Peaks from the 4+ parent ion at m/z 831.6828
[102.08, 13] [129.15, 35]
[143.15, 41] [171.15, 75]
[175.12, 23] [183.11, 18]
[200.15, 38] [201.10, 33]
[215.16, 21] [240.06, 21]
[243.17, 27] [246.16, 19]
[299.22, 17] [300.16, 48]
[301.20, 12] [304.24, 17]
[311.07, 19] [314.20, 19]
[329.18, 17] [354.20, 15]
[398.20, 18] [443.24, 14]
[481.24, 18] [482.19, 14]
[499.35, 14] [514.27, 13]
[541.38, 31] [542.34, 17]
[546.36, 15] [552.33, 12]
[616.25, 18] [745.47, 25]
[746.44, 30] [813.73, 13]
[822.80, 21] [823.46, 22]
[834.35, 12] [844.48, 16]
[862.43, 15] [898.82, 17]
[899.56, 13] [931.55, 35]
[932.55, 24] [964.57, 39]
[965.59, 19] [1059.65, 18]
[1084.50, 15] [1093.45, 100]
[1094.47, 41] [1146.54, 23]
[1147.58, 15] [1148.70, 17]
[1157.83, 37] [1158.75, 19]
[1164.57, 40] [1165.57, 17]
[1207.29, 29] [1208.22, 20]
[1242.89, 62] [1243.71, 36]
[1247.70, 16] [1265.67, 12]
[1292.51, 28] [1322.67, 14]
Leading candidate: VAELEAQVAVEPVRAGEKEATSQSVEQLEAR
Confidence in the match: secure, 99%
Modifications: none
Elemental formula: C140H235N41O52
Protein match: Homer protein homolog 3 (Homer3, Q99JP6)
Residues: 231-261
Measured neutral mass: 3322.702 Da
Fragment matches:
[102.08, 13](?) [129.15, 35](?)
[143.15, 41](a2) [171.15, 75](b2)
[175.12, 23](y1) [183.11, 18](?)
[200.15, 38](?) [201.10, 33](?)
[215.16, 21](?) [240.06, 21](?)
[243.17, 27](?) [246.16, 19](y2)
[299.22, 17](?) [300.16, 48](b3)
[301.20, 12](?) [304.24, 17](?)
[311.07, 19](?) [314.20, 19](?)
[329.18, 17](?) [354.20, 15](?)
[398.20, 18](?) [443.24, 14](?)
[481.24, 18](?) [482.19, 14](?)
[499.35, 14](?) [514.27, 13](a5)
[541.38, 31](?) [542.34, 17](?)
[546.36, 15](?) [552.33, 12](?)
[616.25, 18](y5) [745.47, 25](y6)
[746.44, 30](b14^2+) [813.73, 13](?)
[822.80, 21](?) [823.46, 22](b8-17)
[834.35, 12](?) [844.48, 16](y7)
[862.43, 15](?) [898.82, 17](?)
[899.56, 13](?) [931.55, 35](y8)
[932.55, 24](y8 13C) [964.57, 39](?)
[965.59, 19](?) [1059.65, 18](y9)
[1084.50, 15](?) [1093.45, 100](y20^2+)
[1094.47, 41](?) [1146.54, 23](y10)
[1147.58, 15](y10 13C) [1148.70, 17](y21-18^2+)
[1157.83, 37](y21^2+) [1158.75, 19](?)
[1164.57, 40](?) [1165.57, 17](?)
[1207.29, 29](y22^2+) [1208.22, 20](?)
[1242.89, 62](y23^2+) [1243.71, 36](?)
[1247.70, 16](y11) [1265.67, 12](?)
[1292.51, 28](y24^2+) [1322.67, 14](?)

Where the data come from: Origin (species): Mus musculus. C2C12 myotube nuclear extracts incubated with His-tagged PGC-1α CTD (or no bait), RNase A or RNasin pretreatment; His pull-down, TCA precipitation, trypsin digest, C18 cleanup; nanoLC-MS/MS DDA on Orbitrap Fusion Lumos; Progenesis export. Enzyme: trypsin. MS2 resolution: low (0.5 m/z tolerance).